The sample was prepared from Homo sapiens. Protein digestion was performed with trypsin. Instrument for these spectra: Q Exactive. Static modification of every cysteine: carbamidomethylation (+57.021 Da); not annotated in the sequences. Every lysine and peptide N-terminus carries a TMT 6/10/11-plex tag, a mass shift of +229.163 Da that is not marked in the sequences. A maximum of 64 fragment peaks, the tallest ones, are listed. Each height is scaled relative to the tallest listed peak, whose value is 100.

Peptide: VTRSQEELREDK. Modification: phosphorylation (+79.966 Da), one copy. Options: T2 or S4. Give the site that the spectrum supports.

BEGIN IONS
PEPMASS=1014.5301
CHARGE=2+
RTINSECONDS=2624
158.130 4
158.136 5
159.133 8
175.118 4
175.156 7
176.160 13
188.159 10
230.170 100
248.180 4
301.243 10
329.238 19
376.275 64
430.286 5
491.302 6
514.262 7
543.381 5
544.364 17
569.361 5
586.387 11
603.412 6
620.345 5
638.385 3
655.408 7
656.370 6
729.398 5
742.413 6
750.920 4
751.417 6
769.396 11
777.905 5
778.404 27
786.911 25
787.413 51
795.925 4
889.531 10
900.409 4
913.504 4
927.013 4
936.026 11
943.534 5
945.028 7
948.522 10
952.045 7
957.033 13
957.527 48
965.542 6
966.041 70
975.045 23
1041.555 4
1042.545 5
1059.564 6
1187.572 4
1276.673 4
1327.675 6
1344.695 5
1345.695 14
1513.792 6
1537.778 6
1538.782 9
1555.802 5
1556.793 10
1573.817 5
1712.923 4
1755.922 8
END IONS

It is on S4, making the peptide VTRS[+79.9663]QEELREDK. S4 fits b2 at 430.286 and b3 at 586.387; the alternative, T2, fails to.

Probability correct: 99%
Fragment ions: 230.170 (intact tag); 301.243 (a1); 329.238 (b1); 376.275 (y1); 430.286 (b2); 491.302 (y2); 514.262 (int LRED); 569.361 (b3-NH3); 586.387 (b3); 620.345 (y3); 655.408 (b4-H3PO4); 777.905 (b11-H3PO4++); 889.531 (y5); 965.542 (precursor-H3PO4++); 1041.555 (b7-H3PO4); 1344.695 (y9-H3PO4)